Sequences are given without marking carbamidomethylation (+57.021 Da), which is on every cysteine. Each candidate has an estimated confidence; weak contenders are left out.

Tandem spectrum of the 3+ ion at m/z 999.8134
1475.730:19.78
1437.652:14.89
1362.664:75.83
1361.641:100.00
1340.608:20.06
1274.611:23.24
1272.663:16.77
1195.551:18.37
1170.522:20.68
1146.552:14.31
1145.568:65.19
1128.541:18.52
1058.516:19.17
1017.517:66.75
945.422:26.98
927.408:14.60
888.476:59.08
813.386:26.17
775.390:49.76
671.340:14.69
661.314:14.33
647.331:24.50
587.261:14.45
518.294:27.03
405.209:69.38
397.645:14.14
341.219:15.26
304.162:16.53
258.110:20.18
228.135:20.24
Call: QPEFTQVDLETSFLSEQEIQEITER isolated at M+1 - 85%
Mods: none
Formula: C130H202N32O49
Calculated mass: 2995.4298 Da
Intensity explained: 70%
Precursor neutral mass: 2996.418 Da (M+1 peak)
Peak identities:
m/z 228.135: internal QV
m/z 304.162: y2
m/z 405.209: y3
m/z 518.294: y4
m/z 647.331: y5
m/z 775.390: y6
m/z 813.386: b7-NH3
m/z 888.476: y7
m/z 927.408: b8-H2O
m/z 945.422: b8
m/z 1017.517: y8
m/z 1058.516: b9
m/z 1128.541: y9-NH3
m/z 1145.568: y9
m/z 1170.522: b10-NH3
m/z 1274.611: y10
m/z 1361.641: y11

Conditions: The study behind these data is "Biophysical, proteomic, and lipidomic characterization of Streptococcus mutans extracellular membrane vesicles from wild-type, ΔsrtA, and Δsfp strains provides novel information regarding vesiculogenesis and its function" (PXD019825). The sample was taken from Streptococcus mutans serotype C. Conditions of this sample: material: cytoplasmic membrane; medium: Terleckyj defined medium; genotype: sfp deletion. Digestion protease: trypsin. The experiment used Q Exactive HF as its mass spectrometer.